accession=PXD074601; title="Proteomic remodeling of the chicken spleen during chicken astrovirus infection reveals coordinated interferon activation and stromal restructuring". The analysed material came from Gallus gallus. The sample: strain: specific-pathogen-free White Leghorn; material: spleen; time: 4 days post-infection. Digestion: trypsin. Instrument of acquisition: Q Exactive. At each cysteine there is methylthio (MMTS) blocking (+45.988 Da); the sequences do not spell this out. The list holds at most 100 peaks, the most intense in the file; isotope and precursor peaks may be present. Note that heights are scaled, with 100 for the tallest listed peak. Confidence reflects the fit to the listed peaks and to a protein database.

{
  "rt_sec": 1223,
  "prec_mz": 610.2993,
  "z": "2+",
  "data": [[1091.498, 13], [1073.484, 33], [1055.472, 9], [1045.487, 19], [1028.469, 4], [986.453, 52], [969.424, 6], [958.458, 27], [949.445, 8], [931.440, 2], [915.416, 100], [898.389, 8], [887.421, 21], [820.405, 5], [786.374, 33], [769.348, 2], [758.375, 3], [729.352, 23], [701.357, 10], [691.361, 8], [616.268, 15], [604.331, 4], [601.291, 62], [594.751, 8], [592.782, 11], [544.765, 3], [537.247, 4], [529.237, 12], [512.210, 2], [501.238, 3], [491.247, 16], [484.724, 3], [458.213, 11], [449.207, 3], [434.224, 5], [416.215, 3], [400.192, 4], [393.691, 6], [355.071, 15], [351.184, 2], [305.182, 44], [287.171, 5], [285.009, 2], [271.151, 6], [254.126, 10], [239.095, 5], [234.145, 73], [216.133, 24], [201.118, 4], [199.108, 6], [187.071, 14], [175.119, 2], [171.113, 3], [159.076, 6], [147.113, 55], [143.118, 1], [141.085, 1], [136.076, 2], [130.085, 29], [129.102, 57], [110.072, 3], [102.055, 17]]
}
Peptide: NREESLGEASK (secure, 99%)
Mass error: +0.0 ppm
Share of listed intensity explained: 92%
Protein: Spectrin beta chain (SPTBN1, A0A1D5PJY1)
Protein positions: 1053-1063
Order taken from the database: N1-R2
Annotation: E immonium 102.055, y1-18 129.102, y1-17 130.085, internal LG-28 143.118, y1 147.113, internal AS 159.076, internal LG 171.113, internal GE 187.071, y2-18 216.133, y2 234.145, b2-17 254.126, b2 271.151, y3-18 287.171, y3 305.182, b7^2 393.691, b3 400.192, y4-18 416.215, y4 434.224, b8-18^2 449.207, b8^2 458.213, b9-18^2 484.724, y5 491.247, a4 501.238, b4-17 512.210, b4 529.237, b10^2 537.247, y10-17^2 544.765, precursor-18^2 601.291, y6 604.331, b5 616.268, y7 691.361, a6 701.357, b6 729.352, a7 758.375, b7-17 769.348, b7 786.374, y8 820.405, a8 887.421, b8-17 898.389, b8 915.416, y9-18 931.440, y9 949.445, a9 958.458, b9-17 969.424, b9 986.453, a10 1045.487, b10-18 1055.472, b10 1073.484